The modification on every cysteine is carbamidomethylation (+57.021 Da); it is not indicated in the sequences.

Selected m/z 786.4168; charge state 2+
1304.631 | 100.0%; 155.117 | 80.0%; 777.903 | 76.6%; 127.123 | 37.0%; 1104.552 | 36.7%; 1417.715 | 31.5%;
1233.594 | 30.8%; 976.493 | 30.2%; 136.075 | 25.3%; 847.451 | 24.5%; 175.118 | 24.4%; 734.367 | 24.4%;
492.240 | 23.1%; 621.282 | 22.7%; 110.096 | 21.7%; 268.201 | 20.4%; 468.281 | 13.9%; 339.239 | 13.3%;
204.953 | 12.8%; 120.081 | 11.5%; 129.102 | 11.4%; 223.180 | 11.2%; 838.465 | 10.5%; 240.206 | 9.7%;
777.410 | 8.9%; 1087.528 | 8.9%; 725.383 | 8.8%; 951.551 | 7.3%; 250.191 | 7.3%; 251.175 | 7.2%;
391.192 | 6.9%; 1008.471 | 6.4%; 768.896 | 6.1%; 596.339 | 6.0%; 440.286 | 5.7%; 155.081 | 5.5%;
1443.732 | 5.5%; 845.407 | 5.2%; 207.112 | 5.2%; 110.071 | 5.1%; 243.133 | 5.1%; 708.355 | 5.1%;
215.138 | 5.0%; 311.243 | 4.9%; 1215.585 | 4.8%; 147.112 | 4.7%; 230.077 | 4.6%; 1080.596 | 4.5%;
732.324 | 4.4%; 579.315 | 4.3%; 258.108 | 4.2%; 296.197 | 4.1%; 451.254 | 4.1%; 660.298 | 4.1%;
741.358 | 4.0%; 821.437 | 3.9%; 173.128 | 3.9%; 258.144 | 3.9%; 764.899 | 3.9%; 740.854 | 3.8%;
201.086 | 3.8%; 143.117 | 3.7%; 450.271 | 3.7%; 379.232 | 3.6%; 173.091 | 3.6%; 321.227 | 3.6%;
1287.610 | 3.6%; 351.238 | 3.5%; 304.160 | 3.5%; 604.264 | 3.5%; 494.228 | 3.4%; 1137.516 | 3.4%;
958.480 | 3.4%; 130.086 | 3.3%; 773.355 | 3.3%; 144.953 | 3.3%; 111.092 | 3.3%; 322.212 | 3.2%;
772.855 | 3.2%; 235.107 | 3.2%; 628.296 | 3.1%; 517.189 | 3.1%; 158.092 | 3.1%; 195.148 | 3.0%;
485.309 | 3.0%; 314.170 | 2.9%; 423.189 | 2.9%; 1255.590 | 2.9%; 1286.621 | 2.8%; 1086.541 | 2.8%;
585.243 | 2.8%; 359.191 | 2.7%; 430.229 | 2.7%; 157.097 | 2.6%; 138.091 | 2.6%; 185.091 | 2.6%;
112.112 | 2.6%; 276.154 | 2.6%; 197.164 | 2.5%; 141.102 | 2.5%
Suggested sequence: [Delta:H(2)C(2)]-KLAEQELIETSER (90%)
Calculated mass: 1570.8203 Da; Mass error: -0.8 ppm; Matched intensity: 75%; Order not fixed by the main ion series: none
Assigned peaks: y(11) = 1304.631, b(1) = 155.117, prec-NH3++ = 777.903, a(1) = 127.123, y(9) = 1104.552, y(12) = 1417.715, y(10) = 1233.594, y(8) = 976.493, y(7) = 847.451, y(1) = 175.118, y(6) = 734.367, y(4) = 492.240, y(5) = 621.282, b(2) = 268.201, b(4) = 468.281, b(3) = 339.239, b(7) = 838.465, a(2) = 240.206, prec-H2O++ = 777.410, y(9)-NH3 = 1087.528, b(6) = 725.383, b(8) = 951.551, b(2)-H2O = 250.191, b(2)-NH3 = 251.175, y(3) = 391.192, b(5) = 596.339, a(4) = 440.286, int EL = 243.133, b(6)-NH3 = 708.355, int EL-CO = 215.138, a(3) = 311.243, y(10)-H2O = 1215.585, b(9) = 1080.596, b(5)-NH3 = 579.315, int EQ = 258.108, b(4)-NH3 = 451.254, b(7)-NH3 = 821.437, int AE = 201.086, b(4)-H2O = 450.271, int AE-CO = 173.091, b(3)-H2O = 321.227, y(11)-NH3 = 1287.610, y(2) = 304.160, y(8)-H2O = 958.480, b(3)-NH3 = 322.212, y(1)-NH3 = 158.092, int LAE = 314.170, y(11)-H2O = 1286.621, y(9)-H2O = 1086.541

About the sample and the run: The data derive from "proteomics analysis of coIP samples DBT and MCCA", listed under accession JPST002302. The sample derives from Mus musculus. Sample details: genotype: wild type; treatment: anti-MCCA antibody pull-down. Proteolytic enzyme: trypsin. Spectra were recorded on Q Exactive using HCD fragmentation.